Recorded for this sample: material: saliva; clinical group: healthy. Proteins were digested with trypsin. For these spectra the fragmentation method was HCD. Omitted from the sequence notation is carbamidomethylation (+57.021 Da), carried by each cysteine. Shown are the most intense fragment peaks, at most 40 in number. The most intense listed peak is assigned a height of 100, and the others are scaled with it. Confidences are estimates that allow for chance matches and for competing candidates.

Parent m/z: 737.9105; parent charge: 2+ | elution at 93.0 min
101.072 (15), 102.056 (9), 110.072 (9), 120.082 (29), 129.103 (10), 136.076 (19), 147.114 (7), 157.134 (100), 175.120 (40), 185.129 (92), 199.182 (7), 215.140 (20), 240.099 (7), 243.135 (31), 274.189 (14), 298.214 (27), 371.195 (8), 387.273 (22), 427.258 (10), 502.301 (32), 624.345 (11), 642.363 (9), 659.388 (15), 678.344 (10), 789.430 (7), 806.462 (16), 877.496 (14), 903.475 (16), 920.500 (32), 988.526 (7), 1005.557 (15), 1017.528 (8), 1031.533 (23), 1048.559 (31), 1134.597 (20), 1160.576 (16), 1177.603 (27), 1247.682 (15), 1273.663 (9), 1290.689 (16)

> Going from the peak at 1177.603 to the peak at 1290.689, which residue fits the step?
The step is 113.086; leucine or isoleucine (L/I) has residue mass 113.084 and matches it.

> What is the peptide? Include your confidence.
AILEQNFR[Deamidated]DLVR, near certain

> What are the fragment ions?
- 101.072: immonium Q
- 102.056: immonium E
- 120.082: immonium F
- 157.134: a2
- 175.120: y1
- 185.129: b2
- 215.140: internal LE-CO
- 243.135: internal LE
- 274.189: y2
- 298.214: b3
- 371.195: internal LEQ
- 387.273: y3
- 427.258: b4
- 502.301: y4
- 642.363: y5-NH3
- 659.388: y5
- 789.430: y6-NH3
- 806.462: y6
- 903.475: y7-NH3
- 920.500: y7
- 1031.533: y8-NH3
- 1048.559: y8
- 1160.576: y9-NH3
- 1177.603: y9
- 1273.663: y10-NH3
- 1290.689: y10

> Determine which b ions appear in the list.
b2, b3 and b4.

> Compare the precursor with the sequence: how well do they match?
The error is +8.4 ppm, given a calculated m/z of 737.9043.

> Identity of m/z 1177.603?
At m/z 1177.603: y9, corresponding to the last 9 residues (EQNFRDLVR), charge 1+.